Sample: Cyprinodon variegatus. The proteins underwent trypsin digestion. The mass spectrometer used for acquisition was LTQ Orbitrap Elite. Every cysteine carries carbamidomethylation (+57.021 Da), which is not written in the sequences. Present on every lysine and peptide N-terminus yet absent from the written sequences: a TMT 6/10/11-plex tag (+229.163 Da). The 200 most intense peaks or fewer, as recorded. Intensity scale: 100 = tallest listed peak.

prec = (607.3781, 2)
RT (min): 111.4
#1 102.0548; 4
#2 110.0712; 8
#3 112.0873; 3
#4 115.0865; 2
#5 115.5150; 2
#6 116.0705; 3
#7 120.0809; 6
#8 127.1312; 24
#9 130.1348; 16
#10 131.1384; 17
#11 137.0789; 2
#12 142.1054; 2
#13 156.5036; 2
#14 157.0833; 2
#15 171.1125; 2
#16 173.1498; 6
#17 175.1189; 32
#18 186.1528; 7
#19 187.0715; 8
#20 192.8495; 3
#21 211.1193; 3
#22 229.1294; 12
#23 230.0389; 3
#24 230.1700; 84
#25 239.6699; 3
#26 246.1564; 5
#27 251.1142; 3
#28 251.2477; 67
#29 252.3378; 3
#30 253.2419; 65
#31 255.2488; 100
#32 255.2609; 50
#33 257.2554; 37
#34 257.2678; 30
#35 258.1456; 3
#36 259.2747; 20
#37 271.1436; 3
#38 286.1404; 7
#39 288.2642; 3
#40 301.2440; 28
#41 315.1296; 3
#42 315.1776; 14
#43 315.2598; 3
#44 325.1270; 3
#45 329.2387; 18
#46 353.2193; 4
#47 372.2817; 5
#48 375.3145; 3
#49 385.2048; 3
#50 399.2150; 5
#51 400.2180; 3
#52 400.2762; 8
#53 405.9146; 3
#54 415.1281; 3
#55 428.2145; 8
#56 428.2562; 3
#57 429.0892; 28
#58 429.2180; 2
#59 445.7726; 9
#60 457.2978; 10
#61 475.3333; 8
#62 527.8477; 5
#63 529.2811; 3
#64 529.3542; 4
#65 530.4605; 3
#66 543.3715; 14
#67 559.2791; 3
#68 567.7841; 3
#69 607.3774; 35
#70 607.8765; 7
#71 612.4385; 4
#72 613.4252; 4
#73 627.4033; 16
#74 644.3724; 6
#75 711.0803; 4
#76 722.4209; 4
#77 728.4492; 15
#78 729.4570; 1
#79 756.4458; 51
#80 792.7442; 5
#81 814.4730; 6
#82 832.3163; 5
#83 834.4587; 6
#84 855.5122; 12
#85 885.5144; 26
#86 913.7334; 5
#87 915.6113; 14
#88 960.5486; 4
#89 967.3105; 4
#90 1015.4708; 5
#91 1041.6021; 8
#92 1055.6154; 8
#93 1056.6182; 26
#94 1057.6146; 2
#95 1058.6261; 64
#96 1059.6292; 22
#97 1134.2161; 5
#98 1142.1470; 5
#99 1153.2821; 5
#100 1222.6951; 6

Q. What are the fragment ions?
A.
  102.0548 imm(E)
  112.0873 imm(R-NH3)
  127.1312 reporter ion
  130.1348 reporter ion
  131.1384 reporter ion
  175.1189 y1
  229.1294 y2-NH3
  230.1700 whole tag
  246.1564 y2
  286.1404 int. GEV
  301.2440 a1
  329.2387 b1
  372.2817 a2
  400.2762 b2
  457.2978 b3
  607.3774 prec++
  607.8765 prec++ isotope
  627.4033 b5
  644.3724 y6
  728.4492 a6
  729.4570 a6 isotope
  756.4458 b6
  814.4730 y8
  855.5122 b7
  885.5144 y9

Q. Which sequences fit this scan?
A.
  VAGIGEVLAR [high, 99%]

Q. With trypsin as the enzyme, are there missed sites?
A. None present.

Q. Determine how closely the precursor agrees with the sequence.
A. Calculated m/z 607.3769 implies an error of +1.9 ppm.

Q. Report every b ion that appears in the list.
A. b1, b2, b3, b5, b6 and b7.